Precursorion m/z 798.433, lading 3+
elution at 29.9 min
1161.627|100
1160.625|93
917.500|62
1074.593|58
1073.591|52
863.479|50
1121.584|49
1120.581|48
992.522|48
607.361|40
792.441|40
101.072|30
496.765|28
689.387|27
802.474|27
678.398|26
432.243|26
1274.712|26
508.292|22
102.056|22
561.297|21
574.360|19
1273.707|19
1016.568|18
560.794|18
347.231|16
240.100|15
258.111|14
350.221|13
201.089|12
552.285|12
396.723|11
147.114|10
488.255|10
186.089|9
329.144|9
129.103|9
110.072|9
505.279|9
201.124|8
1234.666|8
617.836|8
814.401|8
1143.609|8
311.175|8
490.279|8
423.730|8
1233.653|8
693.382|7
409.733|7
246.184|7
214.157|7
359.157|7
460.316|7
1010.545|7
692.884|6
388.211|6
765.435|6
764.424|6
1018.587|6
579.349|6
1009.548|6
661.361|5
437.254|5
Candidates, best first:
* VLHSAVANAEQISGVDIDNLTVK - near certain
PTMs: none; Explained intensity: 90%; Bond coverage: 20 of 22; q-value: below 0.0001; Order not fixed by the main ion series: V1-H3
Marked peaks: y1 at 147.114 | y2 at 246.184 | y3 at 347.231 | y4 at 460.316 | y5 at 574.360 | y6 at 689.387 | y7 at 802.474 | y8 at 917.500 | y9 at 1016.568 | y10 at 1073.591 | y11 at 1160.625 | y12 at 1273.707 | b3 at 350.221 | b4 at 437.254 | b5 at 508.292 | b6 at 607.361 | b7 at 678.398 | b8 at 792.441 | b8++ at 396.723 | b9 at 863.479 | b9++ at 432.243 | b10 at 992.522 | b10++ at 496.765 | b11 at 1120.581 | b11++ at 560.794 | y1-H2O at 129.103 | b5-H2O at 490.279 | b8-NH3++ at 388.211 | b9-NH3++ at 423.730 | b10-NH3++ at 488.255 | b11-NH3++ at 552.285 | internal-AN at 186.089 | internal-AE at 201.089 | internal-IS at 201.124 | internal-EQ-H2O at 240.100 | internal-EQ at 258.111 | internal-SGVD at 359.157 | Q immonium at 101.072 | E immonium at 102.056 | H immonium at 110.072 | b11++ isotope at 561.297 | y10 isotope at 1074.593 | b11 isotope at 1121.584 | y11 isotope at 1161.627 | y12 isotope at 1274.712

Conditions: Recorded for this sample: material: cells; genotype: wild type; treatment: electron donor: ethanol; dose: 20 mM; medium: sulfate basal medium with cobalt and vitamin B12; time: mid-exponential phase. Protease for the digest: trypsin. The instrument in this experiment was Orbitrap Exploris 480; ions were fragmented by HCD.